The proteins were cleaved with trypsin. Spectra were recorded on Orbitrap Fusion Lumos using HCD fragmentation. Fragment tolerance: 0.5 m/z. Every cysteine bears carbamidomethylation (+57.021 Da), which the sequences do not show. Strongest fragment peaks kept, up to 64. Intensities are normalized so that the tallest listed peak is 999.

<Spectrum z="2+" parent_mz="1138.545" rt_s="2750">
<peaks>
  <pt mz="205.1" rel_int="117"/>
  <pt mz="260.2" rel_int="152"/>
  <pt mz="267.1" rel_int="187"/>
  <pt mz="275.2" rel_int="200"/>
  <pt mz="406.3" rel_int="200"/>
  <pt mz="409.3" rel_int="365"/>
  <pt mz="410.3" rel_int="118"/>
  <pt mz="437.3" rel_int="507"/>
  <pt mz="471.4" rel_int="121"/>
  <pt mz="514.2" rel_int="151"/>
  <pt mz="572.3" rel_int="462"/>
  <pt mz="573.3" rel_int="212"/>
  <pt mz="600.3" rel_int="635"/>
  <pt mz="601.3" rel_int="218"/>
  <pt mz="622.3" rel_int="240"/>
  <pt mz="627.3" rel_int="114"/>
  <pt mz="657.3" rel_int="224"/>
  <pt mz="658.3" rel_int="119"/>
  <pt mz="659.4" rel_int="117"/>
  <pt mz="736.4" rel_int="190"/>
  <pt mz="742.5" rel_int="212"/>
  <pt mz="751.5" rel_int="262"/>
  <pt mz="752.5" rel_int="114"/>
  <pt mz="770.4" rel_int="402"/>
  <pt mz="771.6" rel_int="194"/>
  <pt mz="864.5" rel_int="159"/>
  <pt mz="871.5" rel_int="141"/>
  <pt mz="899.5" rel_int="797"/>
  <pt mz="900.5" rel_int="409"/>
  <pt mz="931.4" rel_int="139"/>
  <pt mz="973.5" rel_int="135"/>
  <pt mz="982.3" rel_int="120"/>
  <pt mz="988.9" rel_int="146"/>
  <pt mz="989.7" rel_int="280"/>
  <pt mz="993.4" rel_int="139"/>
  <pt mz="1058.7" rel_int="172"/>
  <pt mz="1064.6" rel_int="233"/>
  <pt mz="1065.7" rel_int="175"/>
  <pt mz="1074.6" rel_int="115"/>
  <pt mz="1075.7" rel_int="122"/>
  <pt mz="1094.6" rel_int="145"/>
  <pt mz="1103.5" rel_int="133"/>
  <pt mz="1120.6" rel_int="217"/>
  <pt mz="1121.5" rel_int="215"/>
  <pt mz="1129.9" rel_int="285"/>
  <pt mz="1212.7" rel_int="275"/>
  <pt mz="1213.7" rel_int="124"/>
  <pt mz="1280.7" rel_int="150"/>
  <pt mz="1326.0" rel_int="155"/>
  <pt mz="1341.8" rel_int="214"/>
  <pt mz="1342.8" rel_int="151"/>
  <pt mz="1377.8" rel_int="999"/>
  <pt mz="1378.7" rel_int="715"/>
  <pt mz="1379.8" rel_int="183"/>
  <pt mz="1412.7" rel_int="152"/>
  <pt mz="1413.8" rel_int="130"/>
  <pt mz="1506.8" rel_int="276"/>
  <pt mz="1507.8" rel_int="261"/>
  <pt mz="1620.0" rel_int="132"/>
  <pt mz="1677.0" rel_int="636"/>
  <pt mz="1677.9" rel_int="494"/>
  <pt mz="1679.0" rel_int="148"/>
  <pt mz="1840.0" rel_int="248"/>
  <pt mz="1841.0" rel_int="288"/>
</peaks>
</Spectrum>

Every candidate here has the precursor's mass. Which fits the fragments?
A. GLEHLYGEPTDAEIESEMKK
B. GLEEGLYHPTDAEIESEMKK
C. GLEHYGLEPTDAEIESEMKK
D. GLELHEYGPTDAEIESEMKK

Candidate C: GLEHYGLEPTDAEIESEMKK. Per candidate, the matched b and y ions number 19 for A, 16 for B, 22 for C and 15 for D.

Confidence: 0.99
Matched peaks: y2+ = 275.2; y3+ = 406.3; a4+ = 409.3; b4+ = 437.3; a5+ = 572.3; b5+ = 600.3; b5+ M+1 = 601.3; y5+ = 622.3; b6+ = 657.3; b6+ M+1 = 658.3; a7+ = 742.5; y6+ = 751.5; b7+ = 770.4; b7+ M+1 = 771.6; y7+ = 864.5; a8+ or b16++ = 871.5; b8+ = 899.5; b8+ M+1 = 900.5; y8+ = 993.4; y9+ = 1064.6; y9+ M+1 = 1065.7; parent-H2O++ = 1129.9; b11+ = 1212.7; b11+ M+1 = 1213.7; y11+ = 1280.7; y12+ = 1377.8; y12+ M+1 = 1378.7; b13+ = 1412.7; b13+ M+1 = 1413.8; y13+ = 1506.8; y14+ = 1620.0; y15+ = 1677.0; y15+ M+1 = 1677.9; y16+ = 1840.0; y16+ M+1 = 1841.0